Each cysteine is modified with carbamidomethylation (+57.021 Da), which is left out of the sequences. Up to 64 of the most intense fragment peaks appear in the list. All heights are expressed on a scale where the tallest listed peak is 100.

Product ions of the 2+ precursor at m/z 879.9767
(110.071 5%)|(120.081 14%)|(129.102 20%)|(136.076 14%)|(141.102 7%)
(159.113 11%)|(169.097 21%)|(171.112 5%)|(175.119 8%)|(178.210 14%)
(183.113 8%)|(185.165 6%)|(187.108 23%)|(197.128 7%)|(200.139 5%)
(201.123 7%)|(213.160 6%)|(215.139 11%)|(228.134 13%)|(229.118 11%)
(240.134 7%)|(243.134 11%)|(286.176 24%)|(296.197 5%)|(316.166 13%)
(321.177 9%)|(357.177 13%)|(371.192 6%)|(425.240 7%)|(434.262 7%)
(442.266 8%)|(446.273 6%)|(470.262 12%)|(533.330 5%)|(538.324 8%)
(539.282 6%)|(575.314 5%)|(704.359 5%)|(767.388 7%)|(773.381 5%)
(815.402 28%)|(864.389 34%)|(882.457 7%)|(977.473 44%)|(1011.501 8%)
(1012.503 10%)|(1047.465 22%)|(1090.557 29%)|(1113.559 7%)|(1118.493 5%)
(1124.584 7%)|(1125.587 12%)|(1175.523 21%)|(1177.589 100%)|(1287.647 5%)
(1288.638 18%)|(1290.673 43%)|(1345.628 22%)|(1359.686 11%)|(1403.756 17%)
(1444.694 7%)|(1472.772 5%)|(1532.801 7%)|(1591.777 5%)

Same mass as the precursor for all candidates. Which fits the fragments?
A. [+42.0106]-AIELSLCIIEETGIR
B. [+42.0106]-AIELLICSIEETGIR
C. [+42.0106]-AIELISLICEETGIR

Answer: C
Matching the b and y ions to the spectrum gives 8 for A, 8 for B and 11 for C.

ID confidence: 0.90
Fragment matches:
y10: 1177.59
y8: 977.47
y11: 1290.67
y7: 864.39
y9: 1090.56
y12: 1403.76
y1: 175.12
y13: 1532.80
y4: 446.27
y6: 704.36
y5: 575.31